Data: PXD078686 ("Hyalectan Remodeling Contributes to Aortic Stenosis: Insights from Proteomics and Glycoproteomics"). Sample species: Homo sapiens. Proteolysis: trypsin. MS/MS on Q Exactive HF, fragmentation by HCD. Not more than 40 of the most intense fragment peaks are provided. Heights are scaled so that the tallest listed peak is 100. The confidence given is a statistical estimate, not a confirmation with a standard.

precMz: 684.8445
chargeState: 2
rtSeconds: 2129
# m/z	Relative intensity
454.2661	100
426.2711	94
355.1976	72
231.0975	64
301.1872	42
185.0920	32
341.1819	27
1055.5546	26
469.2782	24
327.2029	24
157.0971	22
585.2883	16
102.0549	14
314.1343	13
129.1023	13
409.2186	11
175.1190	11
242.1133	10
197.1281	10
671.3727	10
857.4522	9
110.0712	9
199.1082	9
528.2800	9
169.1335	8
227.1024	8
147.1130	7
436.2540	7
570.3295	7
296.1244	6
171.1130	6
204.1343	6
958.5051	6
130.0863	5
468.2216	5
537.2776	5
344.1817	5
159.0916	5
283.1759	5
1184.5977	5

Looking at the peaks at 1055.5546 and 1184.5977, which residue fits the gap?
The gap equals 129.0431 and corresponds to glutamate (E), which has a residue mass of 129.0426.

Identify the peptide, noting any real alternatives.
{"SPEPTWTTPAPGK": "99%"}

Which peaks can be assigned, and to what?
102.0549 -> imm(E), 129.1023 -> y1-H2O, 130.0863 -> y1-NH3, 147.1130 -> y1, 157.0971 -> a2, 159.0916 -> imm(W), 185.0920 -> b2, 204.1343 -> y2, 283.1759 -> y3-H2O, 296.1244 -> b3-H2O, 301.1872 -> y3, 314.1343 -> b3, 355.1976 -> y4-NH3, 469.2782 -> y5, 528.2800 -> y10²⁺, 570.3295 -> y6, 671.3727 -> y7, 857.4522 -> y8, 958.5051 -> y9, 1055.5546 -> y10, 1184.5977 -> y11

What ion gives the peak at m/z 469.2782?
The peak at m/z 469.2782 is y5: the last 5 residues (PAPGK), charge 1+.

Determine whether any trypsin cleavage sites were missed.
No site was missed.